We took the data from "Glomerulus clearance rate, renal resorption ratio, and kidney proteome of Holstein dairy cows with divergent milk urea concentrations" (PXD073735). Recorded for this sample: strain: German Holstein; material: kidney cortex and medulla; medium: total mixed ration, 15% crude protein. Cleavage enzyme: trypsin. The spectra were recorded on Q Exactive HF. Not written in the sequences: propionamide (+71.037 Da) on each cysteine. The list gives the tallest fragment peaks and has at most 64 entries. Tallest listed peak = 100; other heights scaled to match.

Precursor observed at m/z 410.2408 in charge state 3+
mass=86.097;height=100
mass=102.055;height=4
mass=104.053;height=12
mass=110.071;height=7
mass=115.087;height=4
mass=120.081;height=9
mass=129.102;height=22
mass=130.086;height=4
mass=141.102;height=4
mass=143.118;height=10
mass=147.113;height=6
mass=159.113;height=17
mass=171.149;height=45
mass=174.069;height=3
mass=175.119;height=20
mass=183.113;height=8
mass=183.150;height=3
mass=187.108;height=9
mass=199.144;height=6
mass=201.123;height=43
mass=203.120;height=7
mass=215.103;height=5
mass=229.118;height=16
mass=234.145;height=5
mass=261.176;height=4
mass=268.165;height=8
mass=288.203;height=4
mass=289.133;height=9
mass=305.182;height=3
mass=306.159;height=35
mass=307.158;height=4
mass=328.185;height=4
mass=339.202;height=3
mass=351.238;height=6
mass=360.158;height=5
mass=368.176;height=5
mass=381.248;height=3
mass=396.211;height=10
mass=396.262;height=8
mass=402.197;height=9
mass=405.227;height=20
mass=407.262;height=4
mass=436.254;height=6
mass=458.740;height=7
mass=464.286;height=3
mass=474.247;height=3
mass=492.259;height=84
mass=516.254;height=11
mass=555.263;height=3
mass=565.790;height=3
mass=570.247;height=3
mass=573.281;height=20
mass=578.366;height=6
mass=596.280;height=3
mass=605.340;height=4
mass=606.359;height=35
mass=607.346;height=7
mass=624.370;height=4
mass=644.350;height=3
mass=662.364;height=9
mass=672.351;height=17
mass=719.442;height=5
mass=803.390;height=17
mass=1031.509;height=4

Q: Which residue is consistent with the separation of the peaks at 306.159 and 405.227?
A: Gap: 99.068 | Match: valine (V) | Residue mass: 99.068

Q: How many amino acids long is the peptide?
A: Number of residues: 11.

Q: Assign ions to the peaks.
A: 175.119 -> y1 +R, 306.159 -> y2 +M, 405.227 -> y3 +V, 203.120 -> y3^2, 492.259 -> y4 +S, 605.340 -> y5 +L, 662.364 -> y6 +G, 229.118 -> b2 +EV, 624.370 -> b6, 289.133 -> y2-NH3, 474.247 -> y4-H2O, 644.350 -> y6-H2O, 339.202 -> b3-H2O, 436.254 -> b4-H2O, 606.359 -> b6-H2O, 607.346 -> b6-NH3, 719.442 -> b7-H2O, 102.055 -> a1, 201.123 -> a2, 159.113 -> SV-CO internal, 187.108 -> SV internal, 268.165 -> PLG internal, 381.248 -> PLGL internal, 396.262 -> KPLG internal, 86.097 -> immonium L/I, 104.053 -> immonium M

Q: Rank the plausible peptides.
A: {"EVKPLGLSVMR": 0.99}
Probably mixed in: VVDLMVHMASK/3 at m/z 410.55, with 147.113 -> y1, 199.144 -> b2, 234.145 -> y2, 305.182 -> y3, 573.281 -> y5, 672.351 -> y6, 803.390 -> y7